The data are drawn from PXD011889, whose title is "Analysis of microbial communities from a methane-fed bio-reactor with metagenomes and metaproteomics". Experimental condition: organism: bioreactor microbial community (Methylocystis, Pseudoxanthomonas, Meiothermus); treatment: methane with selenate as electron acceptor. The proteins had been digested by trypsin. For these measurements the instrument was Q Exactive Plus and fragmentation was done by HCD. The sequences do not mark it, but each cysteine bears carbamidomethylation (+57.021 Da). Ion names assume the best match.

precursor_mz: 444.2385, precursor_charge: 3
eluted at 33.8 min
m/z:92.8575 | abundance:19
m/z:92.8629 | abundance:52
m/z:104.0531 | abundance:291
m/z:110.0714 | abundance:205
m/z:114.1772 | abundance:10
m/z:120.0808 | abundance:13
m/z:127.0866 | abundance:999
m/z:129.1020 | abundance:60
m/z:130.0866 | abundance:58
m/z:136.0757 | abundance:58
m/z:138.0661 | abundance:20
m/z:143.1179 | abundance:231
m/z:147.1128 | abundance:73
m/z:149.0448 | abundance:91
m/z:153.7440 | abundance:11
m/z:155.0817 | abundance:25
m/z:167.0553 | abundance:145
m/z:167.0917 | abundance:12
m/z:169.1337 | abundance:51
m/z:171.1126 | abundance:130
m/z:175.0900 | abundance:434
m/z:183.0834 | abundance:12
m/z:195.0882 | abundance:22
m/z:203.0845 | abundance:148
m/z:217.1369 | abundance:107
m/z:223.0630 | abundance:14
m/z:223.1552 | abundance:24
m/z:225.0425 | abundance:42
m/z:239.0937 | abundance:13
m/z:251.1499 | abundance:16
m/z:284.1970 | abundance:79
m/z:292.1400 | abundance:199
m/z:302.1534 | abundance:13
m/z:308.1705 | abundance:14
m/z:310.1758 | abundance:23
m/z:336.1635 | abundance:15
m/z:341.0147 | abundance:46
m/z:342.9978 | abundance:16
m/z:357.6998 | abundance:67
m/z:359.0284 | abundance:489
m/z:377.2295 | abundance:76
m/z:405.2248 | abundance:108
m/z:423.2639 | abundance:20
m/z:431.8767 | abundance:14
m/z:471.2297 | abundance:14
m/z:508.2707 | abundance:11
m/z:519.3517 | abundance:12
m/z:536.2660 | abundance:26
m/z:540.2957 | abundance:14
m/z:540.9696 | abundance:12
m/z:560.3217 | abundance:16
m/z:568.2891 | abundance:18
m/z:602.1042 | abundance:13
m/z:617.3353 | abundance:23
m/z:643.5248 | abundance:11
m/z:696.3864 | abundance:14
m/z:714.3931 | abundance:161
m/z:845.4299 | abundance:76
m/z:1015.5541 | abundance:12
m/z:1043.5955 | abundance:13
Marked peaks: y_1 (147.1128) | y_2 (310.1758) | y_3 (423.2639) | y_4 (560.3217) | y_5 (617.3353) | y_6 (714.3931) | y_6++ (357.6998) | y_7 (845.4299) | y_9 (1015.5541) | y_9++ (508.2707) | b_2 (203.0845) | y_1-H2O (129.1020) | y_1-NH3 (130.0866) | a_2 (175.0900) | int LGI (284.1970) | int PGH (292.1400) | int MLG (302.1534) | int GHI (308.1705) | int PGHI (405.2248) | int PGHIY (568.2891) | immonium M (104.0531) | immonium H (110.0714) | immonium Y (136.0757)
Best match: AMLGIMPGHIYK (0.99)
Molecular formula: C61H99N15O14S2 | Monoisotopic mass: 1329.6937 Da | Precursor mass error: -0.0 ppm | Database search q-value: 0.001 | Stretches of unproven order: A1-M2, G4-I5